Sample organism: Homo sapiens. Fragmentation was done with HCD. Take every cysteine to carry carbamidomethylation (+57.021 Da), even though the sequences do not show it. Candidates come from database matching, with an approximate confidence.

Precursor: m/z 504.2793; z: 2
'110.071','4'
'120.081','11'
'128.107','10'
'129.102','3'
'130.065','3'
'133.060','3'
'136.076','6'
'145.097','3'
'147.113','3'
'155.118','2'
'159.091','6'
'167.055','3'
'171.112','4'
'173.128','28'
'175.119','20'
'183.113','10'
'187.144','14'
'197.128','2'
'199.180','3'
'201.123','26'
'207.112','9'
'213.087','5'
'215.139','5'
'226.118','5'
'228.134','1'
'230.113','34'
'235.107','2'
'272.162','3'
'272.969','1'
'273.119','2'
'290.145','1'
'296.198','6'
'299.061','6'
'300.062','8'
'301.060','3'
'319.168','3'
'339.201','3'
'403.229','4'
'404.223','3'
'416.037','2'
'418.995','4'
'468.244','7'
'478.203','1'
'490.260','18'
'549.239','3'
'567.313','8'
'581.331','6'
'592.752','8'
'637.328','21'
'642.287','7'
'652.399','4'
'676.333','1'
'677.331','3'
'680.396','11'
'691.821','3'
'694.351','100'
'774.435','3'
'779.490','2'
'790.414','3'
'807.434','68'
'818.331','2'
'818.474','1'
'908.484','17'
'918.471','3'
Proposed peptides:
- VTIGFSLDR (99%)
Modified residues: none | Monoisotopic mass: 1006.5447 Da | Error: -0.7 ppm | From protein: Protein GPR107 (GPR107, Q5VW38) | Protein positions: 84-92 | Precursor neutral mass: 1006.544 Da | Residues the ladder does not order: none
Peak labels: 120.081 [Imm-F] | 171.112 [internal IG] | 173.128 [a2] | 175.119 [y1] | 183.113 [b2-H2O] | 187.144 [internal TI-CO] | 197.128 [internal TI-H2O] | 201.123 [b2] | 207.112 [internal FS-CO] | 215.139 [internal TI] | 235.107 [internal FS] | 272.162 [internal TIG] | 273.119 [y2-NH3] | 290.145 [y2] | 296.198 [b3-H2O] | 319.168 [y5++] | 403.229 [y3] | 404.223 [y7++] | 490.260 [y4] | 637.328 [y5] | 676.333 [y6-H2O] | 694.351 [y6] | 790.414 [y7-NH3] | 807.434 [y7] | 908.484 [y8]